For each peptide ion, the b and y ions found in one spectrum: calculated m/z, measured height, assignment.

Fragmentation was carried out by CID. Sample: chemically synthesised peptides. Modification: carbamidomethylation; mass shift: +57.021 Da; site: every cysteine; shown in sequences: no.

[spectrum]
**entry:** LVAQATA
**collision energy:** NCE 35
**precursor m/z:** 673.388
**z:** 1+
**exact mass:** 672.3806
│ m/z │ rel. int. │ label │
│ 213.160 │ 5 │ b2 │
│ 284.197 │ 10 │ b3 │
│ 390.198 │ 13 │ y4 │
│ 412.255 │ 25 │ b4 │
│ 461.235 │ 32 │ y5 │
│ 483.293 │ 97 │ b5 │
│ 584.340 │ 100 │ b6 │

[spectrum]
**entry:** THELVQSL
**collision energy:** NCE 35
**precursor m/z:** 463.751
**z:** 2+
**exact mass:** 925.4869
│ m/z │ rel. int. │ label │
│ 132.102 │ 2 │ y1 │
│ 219.134 │ 60 │ y2 │
│ 239.114 │ 2 │ b2 │
│ 347.193 │ 27 │ y3 │
│ 354.687 │ 6 │ b6(2+) │
│ 398.203 │ 45 │ b7(2+) │
│ 446.261 │ 61 │ y4 │
│ 481.241 │ 15 │ b4 │
│ 580.309 │ 47 │ b5 │
│ 688.388 │ 2 │ y6 │
│ 708.367 │ 100 │ b6 │
│ 795.400 │ 29 │ b7 │

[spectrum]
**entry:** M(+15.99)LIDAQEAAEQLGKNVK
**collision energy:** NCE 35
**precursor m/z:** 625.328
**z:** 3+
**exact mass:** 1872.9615
│ m/z │ rel. int. │ label │
│ 261.127 │ 7 │ b2 │
│ 374.211 │ 11 │ b3 │
│ 489.238 │ 1 │ b4 │
│ 529.304 │ 3 │ y10(2+) │
│ 545.341 │ 1 │ y5 │
│ 593.825 │ 5 │ y11(2+) │
│ 658.425 │ 6 │ y6 │
│ 693.373 │ 9 │ y13(2+) │
│ 750.886 │ 70 │ y14(2+) │
│ 807.428 │ 100 │ y15(2+) │
│ 863.970 │ 10 │ y16(2+) │

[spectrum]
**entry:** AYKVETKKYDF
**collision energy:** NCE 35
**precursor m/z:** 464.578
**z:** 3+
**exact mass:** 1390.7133
│ m/z │ rel. int. │ label │
│ 166.086 │ 8 │ y1 │
│ 235.108 │ 5 │ b2 │
│ 281.113 │ 1 │ y2 │
│ 363.203 │ 2 │ b3 │
│ 401.211 │ 69 │ y6(2+) │
│ 444.177 │ 6 │ y3 │
│ 474.779 │ 2 │ b8(2+) │
│ 515.266 │ 11 │ y8(2+) │
│ 556.311 │ 3 │ b9(2+) │
│ 572.271 │ 7 │ y4 │
│ 579.314 │ 100 │ y9(2+) │
│ 591.314 │ 28 │ b5 │
│ 613.824 │ 22 │ b10(2+) │
│ 660.845 │ 15 │ y10(2+) │
│ 700.366 │ 2 │ y5 │
│ 801.414 │ 2 │ y6 │
│ 930.457 │ 2 │ y7 │
│ 1029.525 │ 1 │ y8 │

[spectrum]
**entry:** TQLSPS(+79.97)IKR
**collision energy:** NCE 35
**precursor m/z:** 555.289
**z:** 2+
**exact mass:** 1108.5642
│ m/z │ rel. int. │ label │
│ 175.119 │ 9 │ y1 │
│ 230.114 │ 100 │ b2 │
│ 292.152 │ 3 │ y4(2+) │
│ 303.214 │ 11 │ y2 │
│ 340.678 │ 4 │ y5(2+) │
│ 343.198 │ 42 │ b3 │
│ 384.194 │ 3 │ y6(2+) │
│ 416.298 │ 15 │ y3 │
│ 430.230 │ 37 │ b4 │
│ 440.736 │ 7 │ y7(2+) │
│ 468.234 │ 4 │ b8(2+) │
│ 504.766 │ 1 │ y8(2+) │
│ 527.282 │ 13 │ b5 │
│ 583.296 │ 27 │ y4 │
│ 680.349 │ 67 │ y5 │
│ 694.281 │ 2 │ b6 │
│ 767.381 │ 50 │ y6 │
│ 807.365 │ 3 │ b7 │
│ 880.465 │ 59 │ y7 │
│ 935.460 │ 5 │ b8 │

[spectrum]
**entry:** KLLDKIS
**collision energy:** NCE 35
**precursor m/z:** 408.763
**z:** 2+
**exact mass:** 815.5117
│ m/z │ rel. int. │ label │
│ 219.134 │ 19 │ y2 │
│ 242.186 │ 14 │ b2 │
│ 344.716 │ 3 │ y6(2+) │
│ 347.229 │ 73 │ y3 │
│ 355.270 │ 11 │ b3 │
│ 356.242 │ 89 │ b6(2+) │
│ 462.256 │ 16 │ y4 │
│ 470.297 │ 54 │ b4 │
│ 575.340 │ 86 │ y5 │
│ 598.392 │ 57 │ b5 │
│ 688.424 │ 100 │ y6 │
│ 711.476 │ 19 │ b6 │

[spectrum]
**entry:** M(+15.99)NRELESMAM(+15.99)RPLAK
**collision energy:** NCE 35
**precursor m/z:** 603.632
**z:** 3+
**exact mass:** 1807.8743
│ m/z │ rel. int. │ label │
│ 510.770 │ 45 │ y9(2+) │
│ 584.388 │ 18 │ y5 │
│ 691.305 │ 9 │ b11(2+) │
│ 731.423 │ 9 │ y6 │
│ 789.356 │ 27 │ b6 │
│ 796.373 │ 27 │ b13(2+) │
│ 802.460 │ 18 │ y7 │
│ 831.892 │ 100 │ b14(2+) │
│ 876.388 │ 18 │ b7 │

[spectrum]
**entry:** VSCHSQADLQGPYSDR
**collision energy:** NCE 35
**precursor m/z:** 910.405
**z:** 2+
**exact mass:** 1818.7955
│ m/z │ rel. int. │ label │
│ 290.146 │ 1 │ y2 │
│ 377.178 │ 7 │ y3 │
│ 443.180 │ 1 │ b8(2+) │
│ 484.197 │ 12 │ b4 │
│ 525.746 │ 2 │ y9(2+) │
│ 540.241 │ 3 │ y4 │
│ 571.229 │ 12 │ b5 │
│ 637.294 │ 24 │ y5 │
│ 694.315 │ 100 │ y6 │
│ 699.288 │ 25 │ b6 │
│ 737.339 │ 37 │ y13(2+) │
│ 770.325 │ 21 │ b7 │
│ 817.355 │ 29 │ y14(2+) │
│ 822.374 │ 37 │ y7 │
│ 823.349 │ 5 │ b15(2+) │
│ 860.871 │ 22 │ y15(2+) │
│ 885.352 │ 68 │ b8 │
│ 935.458 │ 100 │ y8 │
│ 998.436 │ 27 │ b9 │
│ 1050.485 │ 56 │ y9 │
│ 1121.522 │ 59 │ y10 │
│ 1126.495 │ 67 │ b10 │
│ 1183.516 │ 21 │ b11 │
│ 1249.581 │ 37 │ y11 │
│ 1336.613 │ 69 │ y12 │
│ 1443.632 │ 9 │ b13 │
│ 1473.672 │ 9 │ y13 │
│ 1530.664 │ 3 │ b14 │
│ 1645.691 │ 16 │ b15 │

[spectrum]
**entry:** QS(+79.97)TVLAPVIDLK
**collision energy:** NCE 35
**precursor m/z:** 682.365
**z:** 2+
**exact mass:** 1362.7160
│ m/z │ rel. int. │ label │
│ 260.197 │ 15 │ y2 │
│ 296.064 │ 2 │ b2 │
│ 342.718 │ 2 │ y6(2+) │
│ 375.224 │ 17 │ y3 │
│ 378.237 │ 1 │ y7(2+) │
│ 397.112 │ 5 │ b3 │
│ 434.779 │ 4 │ y8(2+) │
│ 484.313 │ 2 │ y9(2+) │
│ 488.308 │ 16 │ y4 │
│ 496.180 │ 10 │ b4 │
│ 534.837 │ 3 │ y10(2+) │
│ 609.264 │ 12 │ b5 │
│ 618.336 │ 12 │ y11(2+) │
│ 684.429 │ 3 │ y6 │
│ 755.466 │ 100 │ y7 │
│ 777.354 │ 2 │ b7 │
│ 868.550 │ 67 │ y8 │
│ 876.423 │ 5 │ b8 │
│ 967.619 │ 7 │ y9 │
│ 989.507 │ 4 │ b9 │
│ 1068.666 │ 4 │ y10 │
│ 1104.534 │ 6 │ b10 │
│ 1217.618 │ 1 │ b11 │
│ 1235.665 │ 3 │ y11 │

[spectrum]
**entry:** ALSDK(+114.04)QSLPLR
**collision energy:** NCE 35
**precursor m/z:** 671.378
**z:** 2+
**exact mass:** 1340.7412
│ m/z │ rel. int. │ label │
│ 272.160 │ 2 │ b3 │
│ 288.203 │ 1 │ y2 │
│ 385.256 │ 100 │ y3 │
│ 387.187 │ 3 │ b4 │
│ 478.288 │ 9 │ y7(2+) │
│ 479.254 │ 2 │ b8(2+) │
│ 498.340 │ 16 │ y4 │
│ 535.801 │ 6 │ y8(2+) │
│ 579.317 │ 54 │ y9(2+) │
│ 585.372 │ 23 │ y5 │
│ 629.325 │ 8 │ b5 │
│ 635.859 │ 4 │ y10(2+) │
│ 713.430 │ 19 │ y6 │
│ 757.384 │ 12 │ b6 │
│ 844.416 │ 8 │ b7 │
│ 955.568 │ 8 │ y7 │
│ 957.500 │ 63 │ b8 │
│ 1054.553 │ 1 │ b9 │
│ 1070.595 │ 3 │ y8 │
│ 1157.627 │ 8 │ y9 │
│ 1167.637 │ 6 │ b10 │

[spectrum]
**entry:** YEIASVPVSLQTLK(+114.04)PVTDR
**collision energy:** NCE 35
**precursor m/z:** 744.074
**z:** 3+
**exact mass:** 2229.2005
│ m/z │ rel. int. │ label │
│ 293.113 │ 18 │ b2 │
│ 294.161 │ 2 │ y5(2+) │
│ 391.194 │ 1 │ y3 │
│ 406.197 │ 7 │ b3 │
│ 415.230 │ 1 │ y6(2+) │
│ 477.234 │ 4 │ b4 │
│ 522.296 │ 1 │ y8(2+) │
│ 564.266 │ 2 │ b5 │
│ 587.315 │ 17 │ y5 │
│ 663.335 │ 7 │ b6 │
│ 686.383 │ 2 │ y11(2+) │
│ 784.444 │ 100 │ y13(2+) │
│ 829.453 │ 5 │ y6 │
│ 833.978 │ 17 │ y14(2+) │
│ 877.494 │ 18 │ y15(2+) │
│ 913.013 │ 20 │ y16(2+) │
│ 942.537 │ 1 │ y7 │
│ 969.555 │ 95 │ y17(2+) │
│ 1034.076 │ 2 │ y18(2+) │
│ 1043.584 │ 3 │ y8 │
│ 1171.643 │ 1 │ y9 │

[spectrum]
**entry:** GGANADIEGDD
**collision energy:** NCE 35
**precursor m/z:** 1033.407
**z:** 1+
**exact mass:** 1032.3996
│ m/z │ rel. int. │ label │
│ 371.167 │ 4 │ b5 │
│ 435.136 │ 4 │ y4 │
│ 486.194 │ 12 │ b6 │
│ 548.220 │ 14 │ y5 │
│ 599.278 │ 77 │ b7 │
│ 663.247 │ 18 │ y6 │
│ 728.321 │ 80 │ b8 │
│ 734.284 │ 12 │ y7 │
│ 785.342 │ 21 │ b9 │
│ 848.327 │ 13 │ y8 │
│ 900.369 │ 100 │ b10 │
│ 919.364 │ 10 │ y9 │